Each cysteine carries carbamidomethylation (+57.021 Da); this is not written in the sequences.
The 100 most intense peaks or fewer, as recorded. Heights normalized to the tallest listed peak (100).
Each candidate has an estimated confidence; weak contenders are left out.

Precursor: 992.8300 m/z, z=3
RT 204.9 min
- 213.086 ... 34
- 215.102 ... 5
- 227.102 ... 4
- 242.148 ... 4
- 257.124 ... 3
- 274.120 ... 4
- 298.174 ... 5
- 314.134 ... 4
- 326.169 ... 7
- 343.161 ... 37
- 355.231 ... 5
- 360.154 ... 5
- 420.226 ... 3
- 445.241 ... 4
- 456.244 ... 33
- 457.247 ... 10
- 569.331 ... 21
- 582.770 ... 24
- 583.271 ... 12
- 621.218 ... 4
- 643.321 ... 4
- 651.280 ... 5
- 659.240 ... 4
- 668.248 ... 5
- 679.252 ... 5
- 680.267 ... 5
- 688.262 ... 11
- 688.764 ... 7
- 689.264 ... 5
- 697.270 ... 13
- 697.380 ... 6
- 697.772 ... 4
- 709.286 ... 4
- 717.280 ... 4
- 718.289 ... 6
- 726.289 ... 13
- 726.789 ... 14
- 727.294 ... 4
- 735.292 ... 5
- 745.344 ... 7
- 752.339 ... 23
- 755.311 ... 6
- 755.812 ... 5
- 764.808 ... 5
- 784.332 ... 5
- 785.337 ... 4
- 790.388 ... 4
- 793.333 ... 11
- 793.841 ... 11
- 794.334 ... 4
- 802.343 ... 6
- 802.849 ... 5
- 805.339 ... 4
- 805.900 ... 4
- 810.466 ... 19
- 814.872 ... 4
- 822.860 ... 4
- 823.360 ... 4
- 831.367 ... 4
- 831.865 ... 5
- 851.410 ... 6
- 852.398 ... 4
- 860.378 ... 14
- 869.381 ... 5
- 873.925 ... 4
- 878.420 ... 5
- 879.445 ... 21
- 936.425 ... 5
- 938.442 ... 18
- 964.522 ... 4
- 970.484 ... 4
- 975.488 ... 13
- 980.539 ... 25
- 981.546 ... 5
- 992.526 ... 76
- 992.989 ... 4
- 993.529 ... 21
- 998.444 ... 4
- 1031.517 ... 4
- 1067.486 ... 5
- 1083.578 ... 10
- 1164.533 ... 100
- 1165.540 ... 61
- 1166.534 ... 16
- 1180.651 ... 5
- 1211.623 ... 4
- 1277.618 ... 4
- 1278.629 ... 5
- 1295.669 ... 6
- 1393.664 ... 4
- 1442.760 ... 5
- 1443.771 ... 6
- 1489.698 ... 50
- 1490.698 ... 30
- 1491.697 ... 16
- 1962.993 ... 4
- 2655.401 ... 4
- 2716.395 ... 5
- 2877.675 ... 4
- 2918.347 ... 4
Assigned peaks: y3 +CLK at 420.226 | y5 +CA at 651.280 | y6 +T at 752.339 | y7 +V at 851.410 | y8 +S at 938.442 | y9 +E at 1067.486 | y10 +P at 1164.533 | y10++ at 582.770 | y11 +I at 1277.618 | y13 +PD at 1489.698 | y13++ at 745.344 | b2 +DV at 215.102 | b3 +Q at 343.161 | b4 +L at 456.244 | b5 +L at 569.331 | b6 +Q at 697.380 | b7 +L at 810.466 | b8 +C at 970.484 | b9 +L at 1083.578 | b10 +Q at 1211.623 | y15-H2O++ at 873.925 | int(PD) at 213.086 | int(PE) at 227.102 | int(QL) at 242.148 | int(QQ) at 257.124 | int(LC) at 274.120 | int(PES) at 314.134 | int(PDI) at 326.169 | int(QLL) at 355.231 | int(FPD) at 360.154 | b4 M+1 at 457.247 | y10++ M+1 at 583.271 | y10 M+1 at 1165.540 | y10 M+2 at 1166.534 | y11 M+1 at 1278.629 | y13 M+1 at 1490.698 | y13 M+2 at 1491.697
First choice: DVQLLQLCLQQFPDIPESVTCACLK isolated at M+1
Estimated confidence: strong
Could also be: none
PTMs: only the fixed ones; Calculated mass: 2974.4602 Da; Intensity explained: 56%; Cleavages seen: 18 of 24; Protein match: Nucleolar protein 11 (NOL11, Q9H8H0); Protein positions: 482-506; Observed mass: 2975.468 Da (M+1 peak)

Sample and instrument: This sample is of Homo sapiens origin. The proteins underwent trypsin digestion. Tandem mass spectra were obtained by HCD.